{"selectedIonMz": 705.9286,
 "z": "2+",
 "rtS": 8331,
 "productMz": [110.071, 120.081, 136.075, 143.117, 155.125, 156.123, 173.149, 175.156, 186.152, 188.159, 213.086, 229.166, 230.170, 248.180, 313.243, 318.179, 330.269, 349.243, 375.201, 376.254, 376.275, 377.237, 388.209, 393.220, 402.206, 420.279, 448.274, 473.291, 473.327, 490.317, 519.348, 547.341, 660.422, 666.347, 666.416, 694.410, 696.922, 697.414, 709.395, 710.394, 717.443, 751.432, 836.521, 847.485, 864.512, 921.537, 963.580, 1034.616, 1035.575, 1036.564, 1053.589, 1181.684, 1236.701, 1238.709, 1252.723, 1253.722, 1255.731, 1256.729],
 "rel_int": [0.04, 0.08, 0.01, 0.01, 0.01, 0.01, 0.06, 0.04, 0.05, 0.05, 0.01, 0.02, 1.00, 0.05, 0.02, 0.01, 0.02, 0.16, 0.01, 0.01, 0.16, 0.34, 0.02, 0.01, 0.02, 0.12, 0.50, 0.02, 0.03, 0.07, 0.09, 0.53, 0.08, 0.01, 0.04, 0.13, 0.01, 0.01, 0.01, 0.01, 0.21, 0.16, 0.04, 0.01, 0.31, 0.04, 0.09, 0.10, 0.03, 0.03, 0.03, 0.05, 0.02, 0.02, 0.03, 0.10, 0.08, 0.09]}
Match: [TMT6plex]-FAVFGLGNK[TMT6plex] [almost certain]
Modifications: a TMT 6/10/11-plex tag on the N-terminus and a TMT 6/10/11-plex tag on K9; Formula: C62[13C]8H109N13[15N]2O15; Calculated monoisotopic mass: 1409.8437 Da; Matched intensity: 82%; Bond coverage: 8 of 8; Taxon: Mus musculus
Explained peaks: 376.275 = y1 | 490.317 = y2 | 660.422 = y4 | 717.443 = y5 | 963.580 = y7 | 1034.616 = y8 | 377.237 = b1 | 448.274 = b2 | 547.341 = b3 | 694.410 = b4 | 751.432 = b5 | 864.512 = b6 | 921.537 = b7 | 1035.575 = b8 | 473.291 = y2-NH3 | 847.485 = y6-NH3 | 349.243 = a1 | 420.279 = a2 | 519.348 = a3 | 666.416 = a4 | 836.521 = a6 | 696.922 = p-H2O 2+ | 697.414 = p-NH3 2+ | 318.179 = internal-AVF | 375.201 = internal-AVFG | 120.081 = imm(F) | 230.170 = whole tag

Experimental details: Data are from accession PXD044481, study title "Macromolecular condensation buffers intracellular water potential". In terms of species, the sample is from Mus musculus. Digestion was done with trypsin. Instrument used: Q Exactive. Fragmentation used: HCD.